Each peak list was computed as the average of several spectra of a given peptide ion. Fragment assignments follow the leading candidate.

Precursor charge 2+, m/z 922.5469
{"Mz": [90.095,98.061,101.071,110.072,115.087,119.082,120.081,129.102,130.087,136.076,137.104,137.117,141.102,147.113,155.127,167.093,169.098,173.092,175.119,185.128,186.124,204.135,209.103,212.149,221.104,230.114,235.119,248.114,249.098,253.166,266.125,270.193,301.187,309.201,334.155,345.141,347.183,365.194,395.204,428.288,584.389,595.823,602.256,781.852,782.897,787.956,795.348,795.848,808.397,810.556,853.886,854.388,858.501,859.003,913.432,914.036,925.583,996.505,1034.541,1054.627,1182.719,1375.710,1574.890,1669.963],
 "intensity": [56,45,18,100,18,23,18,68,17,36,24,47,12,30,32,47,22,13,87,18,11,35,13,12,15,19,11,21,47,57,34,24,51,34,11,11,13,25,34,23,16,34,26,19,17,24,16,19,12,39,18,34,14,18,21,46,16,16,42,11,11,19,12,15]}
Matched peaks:
y1	175.119
y5	584.389
y7	810.556
y8	925.583
y9	1054.627
y10	1182.719
y14	1574.890
y14++	787.956
b2	270.193
b9	1034.541
b15	1669.963
b2-NH3	253.166
p-NH3++	914.036
int. HKE	395.204
immonium H	110.072
Candidate peptides:
#1 LRPGTHKEDILPALKR, 0.90
Chemical formula: C82H142N26O22
Theoretical neutral mass: 1843.0792 Da
Bonds covered: 7 of 15
Source protein: Zinc import ATP-binding protein ZnuC (znuC, P0A9X1)
Organism: Escherichia coli
Order not shown by the fragments: L1-R2, P3-H6, P12-K15

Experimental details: The sample under study is from Escherichia coli. Acquired with HCD fragmentation.